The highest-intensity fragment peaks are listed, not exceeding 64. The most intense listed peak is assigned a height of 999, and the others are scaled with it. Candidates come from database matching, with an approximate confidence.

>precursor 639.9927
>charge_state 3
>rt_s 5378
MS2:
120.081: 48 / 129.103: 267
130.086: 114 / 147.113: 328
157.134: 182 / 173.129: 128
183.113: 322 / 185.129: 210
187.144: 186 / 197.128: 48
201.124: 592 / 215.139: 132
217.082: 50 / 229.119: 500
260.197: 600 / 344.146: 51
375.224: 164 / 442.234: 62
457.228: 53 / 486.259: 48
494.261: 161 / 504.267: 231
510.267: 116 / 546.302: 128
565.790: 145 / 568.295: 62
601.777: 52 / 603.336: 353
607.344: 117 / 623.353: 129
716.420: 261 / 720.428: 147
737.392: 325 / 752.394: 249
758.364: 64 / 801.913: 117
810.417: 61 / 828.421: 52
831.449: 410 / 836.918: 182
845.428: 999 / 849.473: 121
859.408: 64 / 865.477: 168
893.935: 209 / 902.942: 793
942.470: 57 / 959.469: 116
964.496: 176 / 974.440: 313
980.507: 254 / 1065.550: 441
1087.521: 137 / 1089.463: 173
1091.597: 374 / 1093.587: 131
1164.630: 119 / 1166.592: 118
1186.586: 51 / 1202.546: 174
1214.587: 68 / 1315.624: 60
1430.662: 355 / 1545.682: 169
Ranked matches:
- LDSELRNMQDLVEDLK, probability 99%
Modified residues: none
Bond coverage: 13 of 15
Stretches of unproven order: L5-N7
Peak identities:
* 129.103 = y1-H2O
* 130.086 = y1-NH3
* 147.113 = y1
* 201.124 = a2
* 217.082 = int(SE)
* 229.119 = b2
* 260.197 = y2
* 344.146 = int(VED)
* 375.224 = y3
* 457.228 = int(DLVE)
* 486.259 = y4-H2O
* 504.267 = y4
* 601.777 = b10²⁺
* 603.336 = y5
* 716.420 = y6
* 737.392 = y12²⁺
* 801.913 = y13²⁺
* 810.417 = b7-H2O
* 828.421 = b7
* 831.449 = y7
* 836.918 = y14-NH3²⁺
* 845.428 = y14²⁺
* 893.935 = y15-H2O²⁺
* 902.942 = y15²⁺
* 959.469 = b8
* 1087.521 = b9
* 1186.586 = y10-H2O
* 1202.546 = b10
* 1315.624 = b11

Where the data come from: The sample was prepared from Homo sapiens. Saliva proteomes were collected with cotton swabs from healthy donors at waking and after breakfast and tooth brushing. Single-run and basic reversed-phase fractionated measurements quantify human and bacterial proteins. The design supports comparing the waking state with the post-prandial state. Sample conditions: material: saliva; clinical group: healthy. Proteolysis: trypsin. Fragmentation method: HCD.